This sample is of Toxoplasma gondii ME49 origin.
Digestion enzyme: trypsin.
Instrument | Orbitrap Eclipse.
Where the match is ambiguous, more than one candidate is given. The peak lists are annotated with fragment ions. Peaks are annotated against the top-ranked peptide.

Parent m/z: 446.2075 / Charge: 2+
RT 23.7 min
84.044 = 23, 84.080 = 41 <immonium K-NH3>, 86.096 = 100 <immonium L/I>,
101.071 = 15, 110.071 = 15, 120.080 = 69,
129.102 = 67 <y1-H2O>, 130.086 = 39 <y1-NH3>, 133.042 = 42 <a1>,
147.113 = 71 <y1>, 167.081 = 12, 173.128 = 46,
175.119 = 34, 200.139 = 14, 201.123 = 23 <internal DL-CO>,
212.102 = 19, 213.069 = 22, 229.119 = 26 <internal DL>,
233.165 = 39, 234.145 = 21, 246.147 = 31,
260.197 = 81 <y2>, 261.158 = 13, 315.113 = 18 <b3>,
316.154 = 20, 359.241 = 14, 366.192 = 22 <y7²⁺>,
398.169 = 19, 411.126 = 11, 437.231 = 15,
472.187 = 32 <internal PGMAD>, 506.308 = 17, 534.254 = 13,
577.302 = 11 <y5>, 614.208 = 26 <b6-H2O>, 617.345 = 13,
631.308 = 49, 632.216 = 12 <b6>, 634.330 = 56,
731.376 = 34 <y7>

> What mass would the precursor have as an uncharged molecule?
890.400 Da = 2 × (m/z − 1.00728).

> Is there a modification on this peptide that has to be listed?
Yes, specifically carbamidomethylation on C1.

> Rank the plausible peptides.
  C[+57.0215]PGMADLK (very strong, 99%)

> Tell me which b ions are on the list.
b3 and b6.

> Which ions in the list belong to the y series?
y1, y2, y5 and y7.

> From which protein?
Rhoptry neck protein RON8 (RON8, S8F1T4), residues 1467 to 1474.

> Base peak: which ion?
At m/z 86.096: immonium L/I, corresponding to the immonium ion of leucine or isoleucine.